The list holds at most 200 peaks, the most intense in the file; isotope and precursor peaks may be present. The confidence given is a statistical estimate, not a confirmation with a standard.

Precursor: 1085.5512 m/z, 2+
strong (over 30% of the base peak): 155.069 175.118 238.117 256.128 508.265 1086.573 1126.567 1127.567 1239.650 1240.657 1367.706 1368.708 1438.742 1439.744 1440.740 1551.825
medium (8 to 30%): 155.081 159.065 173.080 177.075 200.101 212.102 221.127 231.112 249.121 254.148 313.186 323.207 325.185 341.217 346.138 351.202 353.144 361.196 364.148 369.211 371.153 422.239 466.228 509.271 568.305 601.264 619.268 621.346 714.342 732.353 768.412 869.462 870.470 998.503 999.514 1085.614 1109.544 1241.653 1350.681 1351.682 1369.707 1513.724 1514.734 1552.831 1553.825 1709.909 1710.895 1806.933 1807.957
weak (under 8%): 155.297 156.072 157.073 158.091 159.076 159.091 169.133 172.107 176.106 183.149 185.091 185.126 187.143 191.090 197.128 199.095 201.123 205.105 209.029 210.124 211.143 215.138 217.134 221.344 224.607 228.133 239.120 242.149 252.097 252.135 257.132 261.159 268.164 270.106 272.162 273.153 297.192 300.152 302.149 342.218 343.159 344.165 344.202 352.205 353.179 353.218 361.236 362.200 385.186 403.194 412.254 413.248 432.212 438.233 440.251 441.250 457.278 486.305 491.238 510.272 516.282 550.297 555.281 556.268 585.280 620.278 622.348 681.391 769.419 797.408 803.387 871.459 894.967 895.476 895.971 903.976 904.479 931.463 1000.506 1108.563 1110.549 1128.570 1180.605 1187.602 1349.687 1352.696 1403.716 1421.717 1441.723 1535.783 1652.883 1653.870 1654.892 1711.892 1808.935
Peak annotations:
175.118	y1
361.196	y2
508.265	y3
621.346	y4
768.412	y5
869.462	y6
998.503	y7
1126.567	y8
1239.650	y9
1367.706	y10
1438.742	y11
1551.825	y12
1652.883	y13
1709.909	y14
1806.933	y15
903.976	y15++
249.121	b2
364.148	b3
619.268	b6
732.353	b7
803.387	b8
158.091	y1-NH3
344.165	y2-NH3
491.238	y3-NH3
1108.563	y8-H2O
1109.544	y8-NH3
1349.687	y10-H2O
1350.681	y10-NH3
1421.717	y11-NH3
894.967	y15-H2O++
231.112	b2-H2O
346.138	b3-H2O
601.264	b6-H2O
714.342	b7-H2O
221.127	a2
155.081	internal-PG
159.076	internal-GT
172.107	internal-AQ-CO
185.126	internal-IA
187.143	internal-TI-CO
197.128	internal-TI-H2O
200.101	internal-AQ
215.138	internal-TI
238.117	internal-PGT-H2O
242.149	internal-QL
256.128	internal-PGT
261.159	internal-FI
270.106	internal-DPG
313.186	internal-IAQ
369.211	internal-PGTI
371.153	internal-TDPG
440.251	internal-PGTIA
509.271	internal-TFIF
568.305	internal-PGTIAQ
159.091	immonium W
239.120	internal-PGT-H2O isotope
257.132	internal-PGT isotope
362.200	y2 isotope
441.250	internal-PGTIA isotope
510.272	internal-TFIF isotope
622.348	y4 isotope
769.419	y5 isotope
870.470	y6 isotope
895.476	y15-H2O++ isotope
895.971	y15-H2O++ 2nd isotope
904.479	y15++ isotope
999.514	y7 isotope
1110.549	y8-NH3 isotope
1127.567	y8 isotope
1128.570	y8 2nd isotope
1240.657	y9 isotope
1241.653	y9 2nd isotope
1351.682	y10-NH3 isotope
1352.696	y10-NH3 2nd isotope
1368.708	y10 isotope
1369.707	y10 2nd isotope
1439.744	y11 isotope
1440.740	y11 2nd isotope
1552.831	y12 isotope
1553.825	y12 2nd isotope
Proposed sequence: FTDPGTIAQLQETFIFWR, 99%
PTMs: none | Elemental formula: C103H148N24O28 | Precursor mass error: -0.8 ppm | Matched intensity: 68% | Backbone bonds with an ion: 16 of 17 | Protein match: Putative monohem cytochrome c (NITMOv2_3641, A0A0K2GGE8) | Specificity: one end was not made by the enzyme | Residues whose order the peaks leave open: F1-T2

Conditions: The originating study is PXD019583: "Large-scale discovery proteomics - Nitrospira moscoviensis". The sample material stems from Nitrospira moscoviensis. The sample: run type: fraction series; strain: M-1; genome: NZ_CP011801.1; material: cells; medium: NOB mineral salts medium with nitrite; setting: membrane bioreactor, steady state; extract: soluble protein fraction, high pH reversed-phase fractionated; fraction: high pH fraction 8. enzyme=trypsin. Spectrometer: Q Exactive.